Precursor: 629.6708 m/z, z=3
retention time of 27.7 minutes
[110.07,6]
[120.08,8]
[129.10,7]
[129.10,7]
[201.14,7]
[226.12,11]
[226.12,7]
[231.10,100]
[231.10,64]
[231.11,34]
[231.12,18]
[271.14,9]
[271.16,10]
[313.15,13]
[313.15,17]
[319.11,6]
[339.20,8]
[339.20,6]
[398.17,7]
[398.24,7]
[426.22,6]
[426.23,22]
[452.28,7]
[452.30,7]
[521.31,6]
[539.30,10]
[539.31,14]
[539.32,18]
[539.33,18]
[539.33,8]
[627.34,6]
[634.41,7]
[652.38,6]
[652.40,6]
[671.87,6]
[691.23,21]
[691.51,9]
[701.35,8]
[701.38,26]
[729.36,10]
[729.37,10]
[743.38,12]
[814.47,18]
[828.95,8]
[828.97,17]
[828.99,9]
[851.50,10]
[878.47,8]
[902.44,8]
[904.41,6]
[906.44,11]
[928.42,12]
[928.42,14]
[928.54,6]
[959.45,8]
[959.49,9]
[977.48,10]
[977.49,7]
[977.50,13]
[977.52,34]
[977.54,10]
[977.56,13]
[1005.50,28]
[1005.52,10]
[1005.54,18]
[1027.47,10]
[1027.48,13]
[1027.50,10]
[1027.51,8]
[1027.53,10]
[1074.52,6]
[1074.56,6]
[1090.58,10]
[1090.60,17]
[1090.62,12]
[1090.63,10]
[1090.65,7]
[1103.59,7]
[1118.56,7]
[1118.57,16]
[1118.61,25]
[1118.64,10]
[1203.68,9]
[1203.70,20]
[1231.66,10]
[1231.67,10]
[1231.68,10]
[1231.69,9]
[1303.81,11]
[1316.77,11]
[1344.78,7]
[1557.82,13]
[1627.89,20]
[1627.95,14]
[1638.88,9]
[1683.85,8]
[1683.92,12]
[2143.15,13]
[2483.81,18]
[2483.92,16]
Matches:
#1 SPQLLIYLGSNRASGVPD 99%
Elemental formula: C83H135N23O27
Calculated monoisotopic mass: 1885.9898 Da
Error: +0.4 ppm
Matched intensity: 18%
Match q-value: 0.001
Taxon: Homo sapiens
Measured neutral mass: 1885.991 Da
Identified fragments: 231.10 (y2), 313.15 (b3), 426.23 (b4), 521.31 (b5-H2O), 539.32 (b5), 652.40 (b6), 671.87 (b12^2), 701.35 (y7), 828.95 (b16^2), 902.44 (y9), 928.54 (b8), 959.45 (y10), 1557.82 (b15), 1638.88 (b16-H2O)

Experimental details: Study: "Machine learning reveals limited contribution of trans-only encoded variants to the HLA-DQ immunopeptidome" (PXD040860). Sample species: Homo sapiens. The sample: run type: fraction series; strain: IHW09004; material: HLA-homozygous B lymphoblastoid cells; medium: RPMI with 15% fetal bovine serum and sodium pyruvate; extract: HLA-DQ-bound peptides (SPVL3 antibody affinity eluate); fraction: RP-HPLC fraction 24. The workflow contained no protease digestion step. Acquired on TripleTOF 5600.